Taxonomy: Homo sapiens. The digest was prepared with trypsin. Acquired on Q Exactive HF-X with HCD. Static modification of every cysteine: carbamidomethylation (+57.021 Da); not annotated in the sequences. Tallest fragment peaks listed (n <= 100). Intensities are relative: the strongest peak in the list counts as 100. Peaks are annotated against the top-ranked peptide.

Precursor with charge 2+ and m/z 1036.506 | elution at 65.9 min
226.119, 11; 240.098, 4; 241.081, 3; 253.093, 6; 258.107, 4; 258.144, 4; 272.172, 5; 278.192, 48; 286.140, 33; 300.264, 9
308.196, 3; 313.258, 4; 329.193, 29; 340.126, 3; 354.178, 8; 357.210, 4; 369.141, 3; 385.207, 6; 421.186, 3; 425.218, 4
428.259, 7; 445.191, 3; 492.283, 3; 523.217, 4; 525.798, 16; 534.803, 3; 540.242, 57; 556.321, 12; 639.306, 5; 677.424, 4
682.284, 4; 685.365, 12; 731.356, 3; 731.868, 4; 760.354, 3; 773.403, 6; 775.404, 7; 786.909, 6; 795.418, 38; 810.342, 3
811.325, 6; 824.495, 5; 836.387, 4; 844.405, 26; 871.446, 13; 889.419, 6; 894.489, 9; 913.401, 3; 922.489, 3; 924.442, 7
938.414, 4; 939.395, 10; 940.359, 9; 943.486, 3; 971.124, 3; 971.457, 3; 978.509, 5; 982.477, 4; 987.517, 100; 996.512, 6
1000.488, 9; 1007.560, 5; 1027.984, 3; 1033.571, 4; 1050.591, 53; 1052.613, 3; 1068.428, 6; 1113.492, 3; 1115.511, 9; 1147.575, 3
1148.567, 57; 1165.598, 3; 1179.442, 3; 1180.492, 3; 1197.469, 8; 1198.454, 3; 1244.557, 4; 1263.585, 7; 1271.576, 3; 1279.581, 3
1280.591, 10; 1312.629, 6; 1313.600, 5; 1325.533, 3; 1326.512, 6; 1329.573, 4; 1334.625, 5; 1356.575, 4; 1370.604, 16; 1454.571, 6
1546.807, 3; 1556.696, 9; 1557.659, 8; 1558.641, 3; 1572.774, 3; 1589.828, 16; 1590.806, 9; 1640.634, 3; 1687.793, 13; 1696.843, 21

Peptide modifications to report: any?
Modified: yes (a heavy SILAC label on R14, phosphorylation on S16 and a heavy SILAC label on R18).

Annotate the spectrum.
278.192 -> y2; 445.191 -> y3; 775.404 -> y6; 1148.567 -> y9; 1263.585 -> y10; 1334.625 -> y11; 1687.793 -> y14; 844.405 -> y14++; 286.140 -> b3; 385.207 -> b4; 924.442 -> b9; 677.424 -> y6-H3PO4; 824.495 -> y7-H3PO4; 1050.591 -> y9-H3PO4; 525.798 -> y9-H3PO4++; 1589.828 -> y14-H3PO4; 795.418 -> y14-H3PO4++; 894.489 -> y16-H3PO4++; 1279.581 -> b12-H2O; 1280.591 -> b12-NH3; 1696.843 -> b16-H3PO4; 258.144 -> a3; 987.517 -> precursor-H3PO4++; 1027.984 -> precursor-NH3++; 226.119 -> int(PQ); 354.178 -> int(PQQ); 540.242 -> int(PQQAD)

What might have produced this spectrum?
#1 ADVVPQQADPEFPR[+6.0201]AS[+79.9663]PR[+6.0201] - near certain